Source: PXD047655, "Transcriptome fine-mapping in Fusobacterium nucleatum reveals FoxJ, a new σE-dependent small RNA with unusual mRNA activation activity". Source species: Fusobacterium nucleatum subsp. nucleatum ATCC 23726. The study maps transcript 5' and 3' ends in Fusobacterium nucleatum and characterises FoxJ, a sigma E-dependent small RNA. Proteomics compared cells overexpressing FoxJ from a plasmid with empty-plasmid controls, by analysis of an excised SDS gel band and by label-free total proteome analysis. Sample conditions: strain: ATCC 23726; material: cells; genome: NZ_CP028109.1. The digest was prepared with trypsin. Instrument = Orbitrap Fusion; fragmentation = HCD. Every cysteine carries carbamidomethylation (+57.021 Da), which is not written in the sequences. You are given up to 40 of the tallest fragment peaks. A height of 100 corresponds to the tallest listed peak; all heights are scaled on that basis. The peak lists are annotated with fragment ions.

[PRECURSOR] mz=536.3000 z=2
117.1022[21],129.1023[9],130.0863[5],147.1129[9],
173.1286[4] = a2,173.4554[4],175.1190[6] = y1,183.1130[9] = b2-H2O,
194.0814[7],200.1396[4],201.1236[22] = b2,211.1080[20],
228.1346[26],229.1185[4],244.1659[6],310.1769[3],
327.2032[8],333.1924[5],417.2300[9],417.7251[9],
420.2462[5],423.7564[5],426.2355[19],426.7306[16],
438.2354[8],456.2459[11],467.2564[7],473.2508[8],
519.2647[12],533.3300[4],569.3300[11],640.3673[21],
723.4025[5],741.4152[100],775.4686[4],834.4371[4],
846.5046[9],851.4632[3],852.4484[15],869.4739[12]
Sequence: SLSRQPVER
Conf.: 55%
Other contenders: nothing close